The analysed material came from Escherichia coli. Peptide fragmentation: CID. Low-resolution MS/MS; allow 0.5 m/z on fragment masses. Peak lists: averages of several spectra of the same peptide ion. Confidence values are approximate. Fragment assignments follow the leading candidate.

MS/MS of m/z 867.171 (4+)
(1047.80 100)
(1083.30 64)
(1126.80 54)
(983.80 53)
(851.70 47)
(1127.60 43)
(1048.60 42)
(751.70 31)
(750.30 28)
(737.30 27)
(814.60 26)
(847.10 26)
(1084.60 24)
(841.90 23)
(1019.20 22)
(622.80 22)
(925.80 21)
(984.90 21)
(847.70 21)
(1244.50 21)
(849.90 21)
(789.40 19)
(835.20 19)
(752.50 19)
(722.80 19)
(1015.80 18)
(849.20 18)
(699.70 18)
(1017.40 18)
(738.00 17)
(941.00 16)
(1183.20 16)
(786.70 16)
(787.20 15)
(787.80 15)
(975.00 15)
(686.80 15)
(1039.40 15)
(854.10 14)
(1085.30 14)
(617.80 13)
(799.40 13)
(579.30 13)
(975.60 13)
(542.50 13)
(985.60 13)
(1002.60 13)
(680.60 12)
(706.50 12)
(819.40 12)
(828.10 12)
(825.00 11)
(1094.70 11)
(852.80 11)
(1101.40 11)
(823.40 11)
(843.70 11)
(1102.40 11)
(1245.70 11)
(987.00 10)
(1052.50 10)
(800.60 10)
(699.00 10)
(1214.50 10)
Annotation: b(12)(2+) or y(11)(2+) 686.80, y(6) 750.30, y(20)(3+) 751.70, y(16)(2+) 983.80, b(8) 1002.60, y(17)(2+) 1019.20, y(18)(2+) or b(19)(2+) 1047.80, y(19)(2+) 1083.30, b(9) 1101.40, y(20)(2+) 1126.80, y(21)(2+) 1183.20, b(10) 1214.50, y(10) 1244.50, y(10) M+1 1245.70
What it could be:
  ESWQDKVEVLSAGADDYVTKPFHIEEVM[+15.9949]AR | 99%